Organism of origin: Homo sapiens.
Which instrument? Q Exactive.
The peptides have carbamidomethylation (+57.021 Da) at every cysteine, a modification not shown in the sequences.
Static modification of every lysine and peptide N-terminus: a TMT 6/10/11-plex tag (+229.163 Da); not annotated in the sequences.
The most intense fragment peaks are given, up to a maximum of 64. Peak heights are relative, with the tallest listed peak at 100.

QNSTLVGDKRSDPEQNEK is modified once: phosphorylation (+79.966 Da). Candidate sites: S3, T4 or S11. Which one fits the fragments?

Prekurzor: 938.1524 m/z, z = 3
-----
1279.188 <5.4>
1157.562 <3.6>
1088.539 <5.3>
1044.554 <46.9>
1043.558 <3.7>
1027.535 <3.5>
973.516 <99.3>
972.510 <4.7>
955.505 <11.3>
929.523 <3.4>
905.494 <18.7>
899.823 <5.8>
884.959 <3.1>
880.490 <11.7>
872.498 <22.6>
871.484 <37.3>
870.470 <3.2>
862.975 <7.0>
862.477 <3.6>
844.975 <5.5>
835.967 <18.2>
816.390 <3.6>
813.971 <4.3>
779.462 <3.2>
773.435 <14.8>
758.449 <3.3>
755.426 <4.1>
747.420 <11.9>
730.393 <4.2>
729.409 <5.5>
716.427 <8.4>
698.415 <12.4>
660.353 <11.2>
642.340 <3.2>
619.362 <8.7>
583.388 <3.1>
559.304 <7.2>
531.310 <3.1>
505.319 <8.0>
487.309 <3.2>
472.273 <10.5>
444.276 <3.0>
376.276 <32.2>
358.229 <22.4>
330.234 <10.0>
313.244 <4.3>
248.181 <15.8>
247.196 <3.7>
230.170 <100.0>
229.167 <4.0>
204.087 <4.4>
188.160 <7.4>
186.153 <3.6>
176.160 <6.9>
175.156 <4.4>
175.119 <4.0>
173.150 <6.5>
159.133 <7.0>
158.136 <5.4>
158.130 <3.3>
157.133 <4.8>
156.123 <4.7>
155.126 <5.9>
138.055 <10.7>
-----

Position of the modification: S11. Written out: QNSTLVGDKRS[Phospho]DPEQNEK. Placement on S11 fits b5 at 773.435, b6 at 872.498 and b8 at 1044.554; placement on T4 does not. The signal assigned to b5 at 773.435, b6 at 872.498 and b8 at 1044.554 is compatible with S11 and not with S3.

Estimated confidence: 0.99
What each peak is:
cleaved tag: 230.170
a1: 330.234
b1: 358.229
y1: 376.276
a2: 444.276
b2: 472.273
y2-H2O: 487.309
y2: 505.319
a3: 531.310
b3: 559.304
y3: 619.362
b4-H2O: 642.340
b4: 660.353
y4-H2O: 729.409
y4-NH3: 730.393
y4: 747.420
b5-H2O: 755.426
b5: 773.435
b10(2+): 779.462
b11-H3PO4(2+): 813.971
y10-H3PO4(2+): 835.967
b12-H3PO4(2+): 871.484
b6: 872.498
y10(2+): 884.959
precursor-H3PO4(3+): 905.494
b7: 929.523
y6-H2O: 955.505
y6: 973.516
b8-NH3: 1027.535
b8: 1044.554
y7: 1088.539
y8-H3PO4: 1157.562